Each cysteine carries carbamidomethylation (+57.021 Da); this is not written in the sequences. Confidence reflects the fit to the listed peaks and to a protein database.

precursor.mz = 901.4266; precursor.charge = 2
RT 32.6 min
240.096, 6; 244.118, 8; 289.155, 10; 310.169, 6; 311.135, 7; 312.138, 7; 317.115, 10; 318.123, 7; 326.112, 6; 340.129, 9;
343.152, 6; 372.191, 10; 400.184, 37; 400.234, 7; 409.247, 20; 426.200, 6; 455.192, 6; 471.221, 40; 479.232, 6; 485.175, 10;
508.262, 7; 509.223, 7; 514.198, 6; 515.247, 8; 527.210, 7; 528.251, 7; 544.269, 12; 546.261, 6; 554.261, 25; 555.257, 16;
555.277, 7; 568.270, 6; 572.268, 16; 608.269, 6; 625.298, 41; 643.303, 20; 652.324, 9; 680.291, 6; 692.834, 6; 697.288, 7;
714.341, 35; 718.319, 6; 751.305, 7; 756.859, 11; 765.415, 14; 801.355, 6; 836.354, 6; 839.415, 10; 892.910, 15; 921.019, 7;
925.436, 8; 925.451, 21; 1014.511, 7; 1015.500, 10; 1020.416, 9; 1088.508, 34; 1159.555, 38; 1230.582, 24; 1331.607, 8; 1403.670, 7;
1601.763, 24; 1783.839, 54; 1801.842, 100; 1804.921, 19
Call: AEAQATAAYCLDQVYK, probability 0.99
Mods: only the fixed ones
Formula: C78H120N20O27S
Calculated monoisotopic mass: 1800.8352 Da
Precursor mass error: +1.9 ppm
Share of listed intensity explained: 60%
Bonds covered: 10 of 15
Protein: Valine--tRNA ligase (valS, Q57DG5)
Protein positions: 695-710
Taxon: Brucella abortus
Precursor neutral mass: 1800.839 Da
Order taken from the database: A1-E2, A3-Q4, D12-Q13, V14-K16
Assignments: 1801.84 -> p; 625.30 -> b7-H2O; 471.22 -> b5; 1159.56 -> y9; 400.18 -> b4; 714.34 -> b8; 1088.51 -> y8; 554.26 -> b6-H2O; 1230.58 -> y10; 1601.76 -> y14; 925.45 -> y7; 643.30 -> b7; 409.25 -> y3; 572.27 -> b6; 892.91 -> p-NH3++; 765.42 -> y6; 544.27 -> a6; 756.86 -> y13-H2O++; 372.19 -> a4; 652.32 -> y5; 1020.42 -> b10-NH3; 692.83 -> y12-H2O++

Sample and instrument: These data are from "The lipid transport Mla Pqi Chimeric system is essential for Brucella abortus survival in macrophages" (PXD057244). Source organism: Brucella abortus. The protease here was trypsin. Data acquired on timsTOF Pro.